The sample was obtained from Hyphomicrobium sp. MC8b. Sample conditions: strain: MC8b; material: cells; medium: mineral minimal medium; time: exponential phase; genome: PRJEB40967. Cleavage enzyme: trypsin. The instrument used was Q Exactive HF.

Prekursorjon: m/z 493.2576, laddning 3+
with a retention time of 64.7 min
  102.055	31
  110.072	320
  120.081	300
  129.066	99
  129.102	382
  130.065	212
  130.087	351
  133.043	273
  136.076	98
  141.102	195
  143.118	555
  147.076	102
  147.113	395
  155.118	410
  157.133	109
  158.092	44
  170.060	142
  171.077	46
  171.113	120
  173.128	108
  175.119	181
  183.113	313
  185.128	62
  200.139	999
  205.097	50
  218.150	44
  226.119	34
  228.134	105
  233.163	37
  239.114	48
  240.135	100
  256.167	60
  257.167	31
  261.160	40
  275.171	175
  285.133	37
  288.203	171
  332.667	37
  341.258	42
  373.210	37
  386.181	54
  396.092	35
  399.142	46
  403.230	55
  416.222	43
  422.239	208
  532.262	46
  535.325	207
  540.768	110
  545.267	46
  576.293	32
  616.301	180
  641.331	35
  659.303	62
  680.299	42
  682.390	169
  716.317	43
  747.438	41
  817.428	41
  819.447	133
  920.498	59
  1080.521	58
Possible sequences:
1) NIGLC[Carbamidomethyl]THFLFGAK, 0.65
2) NIGIC[Carbamidomethyl]THFLFGAK, 0.35
These differ only by I and L, which have the same mass.
Marked peaks, taking the likeliest candidate:
  102.055	31 [none]
  110.072	320 [imm H]
  120.081	300 [imm F]
  129.066	99 [internal GA]
  129.102	382 [y_1-H2O]
  130.065	212 [none]
  130.087	351 [y_1-NH3]
  133.043	273 [imm C(cam)]
  136.076	98 [none]
  141.102	195 [none]
  143.118	555 [internal IG-CO]
  147.076	102 [none]
  147.113	395 [y_1]
  155.118	410 [none]
  157.133	109 [none]
  158.092	44 [none]
  170.060	142 [none]
  171.077	46 [none]
  171.113	120 [internal IG]
  173.128	108 [none]
  175.119	181 [none]
  183.113	313 [none]
  185.128	62 [none]
  200.139	999 [a_2]
  205.097	50 [internal FG]
  218.150	44 [y_2]
  226.119	34 [none]
  228.134	105 [b_2]
  233.163	37 [internal FL-CO]
  239.114	48 [internal TH]
  240.135	100 [none]
  256.167	60 [none]
  257.167	31 [none]
  261.160	40 [internal FL]
  275.171	175 [y_3]
  285.133	37 [internal HF]
  288.203	171 [none]
  332.667	37 [none]
  341.258	42 [none]
  373.210	37 [none]
  386.181	54 [internal THF]
  396.092	35 [none]
  399.142	46 [internal C[Carbamidomethyl]TH]
  403.230	55 [none]
  416.222	43 [none]
  422.239	208 [y_4]
  532.262	46 [none]
  535.325	207 [y_5]
  540.768	110 [y_9^2]
  545.267	46 [none]
  576.293	32 [none]
  616.301	180 [none]
  641.331	35 [none]
  659.303	62 [none]
  680.299	42 [none]
  682.390	169 [y_6]
  716.317	43 [none]
  747.438	41 [none]
  817.428	41 [none]
  819.447	133 [y_7]
  920.498	59 [y_8]
  1080.521	58 [y_9]